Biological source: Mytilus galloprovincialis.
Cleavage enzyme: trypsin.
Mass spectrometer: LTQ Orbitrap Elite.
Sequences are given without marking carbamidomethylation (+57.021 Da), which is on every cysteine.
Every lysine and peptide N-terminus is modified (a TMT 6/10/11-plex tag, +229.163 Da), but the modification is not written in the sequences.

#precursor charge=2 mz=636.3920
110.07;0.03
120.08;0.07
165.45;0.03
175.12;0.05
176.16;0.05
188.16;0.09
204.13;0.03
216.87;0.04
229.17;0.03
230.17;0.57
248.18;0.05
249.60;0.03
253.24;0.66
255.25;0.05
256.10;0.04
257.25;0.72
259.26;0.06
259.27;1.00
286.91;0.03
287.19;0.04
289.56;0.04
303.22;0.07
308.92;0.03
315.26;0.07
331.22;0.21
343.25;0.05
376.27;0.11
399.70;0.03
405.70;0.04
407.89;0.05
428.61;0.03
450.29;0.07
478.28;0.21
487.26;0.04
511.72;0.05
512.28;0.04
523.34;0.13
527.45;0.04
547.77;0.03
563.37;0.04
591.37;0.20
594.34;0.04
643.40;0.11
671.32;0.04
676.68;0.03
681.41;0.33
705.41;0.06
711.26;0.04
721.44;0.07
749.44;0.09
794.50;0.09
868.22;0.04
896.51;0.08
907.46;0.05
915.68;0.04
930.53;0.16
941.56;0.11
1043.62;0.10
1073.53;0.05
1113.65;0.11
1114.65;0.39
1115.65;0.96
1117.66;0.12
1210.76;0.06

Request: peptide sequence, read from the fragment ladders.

In neutral form, the 2+ precursor at m/z 636.3920 has a mass of 1270.769 Da.

y ions read from the C-terminal end; the starting point is water plus a proton (19.018):
y1 376.27: +357.25 = K(+229.16)
y2 523.34: +147.07 = F
y4 681.41: +158.07 = tentatively A + S, or G + T, order unknown
y5 794.50: +113.09 = L/I
y6 941.56: +147.06 = F
Taking the last y ion from MH+ leaves 330.22 = T with the terminal +229.16

b fragments, read from the N-terminus, starting with one proton (1.007):
b1 331.22: +330.21 = T with the terminal +229.16
b2 478.28: +147.06 = F
b3 591.37: +113.09 = L/I
b5 749.44: +158.07 = tentatively A + S, or G + T, order unknown
b6 896.51: +147.07 = F
The whole peptide (MH+ - H2O) lies 357.26 above the last b ion, matching K(+229.16)

Together the steps give TFL[158.07 Da]FK, with each open stretch written as its mass. Leu and Ile weigh the same, so both are written L.

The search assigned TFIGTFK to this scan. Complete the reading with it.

158.07: GT, 158.069 by calculation
The whole peptide comes to 1270.769 Da, against 1270.769 measured.

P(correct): 0.95
Identified fragments:
mz,ion
230.17,intact tag
681.41,y4
478.28,b2
331.22,b1
591.37,b3
523.34,y2
376.27,y1
941.56,y6
794.50,y5
749.44,b5
896.51,b6
303.22,a1
450.29,a2
120.08,F immonium
721.44,a5
563.37,a3